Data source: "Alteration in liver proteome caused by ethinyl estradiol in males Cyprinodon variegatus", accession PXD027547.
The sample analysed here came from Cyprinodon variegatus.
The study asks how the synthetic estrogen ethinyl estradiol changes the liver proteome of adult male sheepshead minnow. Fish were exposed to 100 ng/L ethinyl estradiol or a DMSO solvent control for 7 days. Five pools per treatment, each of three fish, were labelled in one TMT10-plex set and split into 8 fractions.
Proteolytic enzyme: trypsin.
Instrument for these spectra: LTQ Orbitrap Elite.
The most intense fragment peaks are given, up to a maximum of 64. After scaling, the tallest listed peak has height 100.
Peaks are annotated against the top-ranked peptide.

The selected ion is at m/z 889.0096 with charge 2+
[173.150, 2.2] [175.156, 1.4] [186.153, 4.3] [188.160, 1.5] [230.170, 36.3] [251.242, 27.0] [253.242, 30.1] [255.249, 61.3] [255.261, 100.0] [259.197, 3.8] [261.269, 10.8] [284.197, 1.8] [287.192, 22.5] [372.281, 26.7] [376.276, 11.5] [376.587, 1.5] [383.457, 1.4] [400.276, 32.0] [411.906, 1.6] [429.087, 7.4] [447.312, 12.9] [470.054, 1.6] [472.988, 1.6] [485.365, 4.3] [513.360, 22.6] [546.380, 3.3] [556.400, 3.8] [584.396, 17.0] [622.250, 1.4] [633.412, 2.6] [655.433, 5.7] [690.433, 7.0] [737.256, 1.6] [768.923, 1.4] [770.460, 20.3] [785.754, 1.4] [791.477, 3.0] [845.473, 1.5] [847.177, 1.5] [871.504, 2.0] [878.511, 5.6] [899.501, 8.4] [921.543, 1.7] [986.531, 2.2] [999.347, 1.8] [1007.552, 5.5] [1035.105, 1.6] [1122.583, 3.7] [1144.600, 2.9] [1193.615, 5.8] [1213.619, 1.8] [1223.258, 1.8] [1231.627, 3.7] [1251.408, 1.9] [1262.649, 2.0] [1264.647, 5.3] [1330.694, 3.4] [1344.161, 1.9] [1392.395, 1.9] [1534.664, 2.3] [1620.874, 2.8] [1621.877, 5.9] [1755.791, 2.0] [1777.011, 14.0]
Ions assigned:
230.17	tag ion
400.28	b2
372.28	a2
513.36	b3
287.19	b1
770.46	b6
584.40	b4
1777.01	p
447.31	y2
376.28	y1
899.50	b7
690.43	y5
1193.62	y10
655.43	b5
878.51	y7
1007.55	y8
1264.65	y11
485.37	a3
259.20	a1
556.40	a4
1231.63	b11
1122.58	y9
1330.69	b12
546.38	y3
791.48	y6
1144.60	b10
633.41	y4
986.53	b8
871.50	a7
1213.62	b11-H2O
Likeliest peptide: [TMT6plex]-GILAADESTGSVAK[TMT6plex] (99%)
Mods: a TMT 6/10/11-plex tag on the N-terminus and a TMT 6/10/11-plex tag on K14
Calculated mass: 1776.0035 Da
Error: +0.7 ppm
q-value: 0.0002
Organism: Cyprinodon variegatus
Precursor neutral mass: 1776.005 Da